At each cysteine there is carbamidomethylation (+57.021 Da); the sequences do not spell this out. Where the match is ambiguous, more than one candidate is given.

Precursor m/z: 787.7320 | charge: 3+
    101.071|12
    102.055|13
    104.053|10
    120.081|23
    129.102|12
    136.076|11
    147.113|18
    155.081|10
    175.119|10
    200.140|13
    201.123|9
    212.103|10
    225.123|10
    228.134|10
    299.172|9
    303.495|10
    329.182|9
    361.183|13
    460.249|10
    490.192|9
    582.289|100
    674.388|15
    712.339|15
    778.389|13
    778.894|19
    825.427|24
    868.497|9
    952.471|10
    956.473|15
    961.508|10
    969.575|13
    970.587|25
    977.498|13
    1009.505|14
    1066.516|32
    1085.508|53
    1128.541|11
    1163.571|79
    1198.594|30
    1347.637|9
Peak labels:
102.055	Imm-E
104.053	Imm-M
120.081	Imm-F
136.076	Imm-Y
155.081	internal-PG
175.119	y1
212.103	internal-PGG
329.182	y6-NH3 2+
361.183	y3
460.249	y4
490.192	internal-PGGYD
582.289	y11 2+
674.388	y6
712.339	b7
825.427	b8
952.471	y8
956.473	b9
1009.505	y9
1066.516	y10
1085.508	b10
1163.571	y11
1198.594	b11
Top hit: LADAHGFIMELPGGYDTIVGER
Conf.: highly likely, 90%
Next best: nothing close
Precursor error: +11.5 ppm
Intensity explained: 70%
Protein: ABC transporter ATP-binding protein (KB449_11320, A0ABT6TFD6)
Position in protein: 451-472
Precursor neutral mass: 2360.174 Da
Order not fixed by the main ion series: L1-F7, Y15-D16, T17-I18, G20-E21

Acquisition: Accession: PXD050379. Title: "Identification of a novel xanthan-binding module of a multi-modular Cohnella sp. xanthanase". The sample under study is from Cohnella sp. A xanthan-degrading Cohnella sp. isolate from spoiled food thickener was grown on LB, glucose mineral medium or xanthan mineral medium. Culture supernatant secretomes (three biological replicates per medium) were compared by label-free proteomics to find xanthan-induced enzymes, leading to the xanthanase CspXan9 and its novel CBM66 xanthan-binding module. The sample: strain: 56 VKM B-36720; genome: JAZDQE000000000; material: culture supernatant (secretome); extract: in-gel tryptic digest. Proteins were subjected to digestion with trypsin. MS2 spectra: HCD, acquired on Q Exactive HF.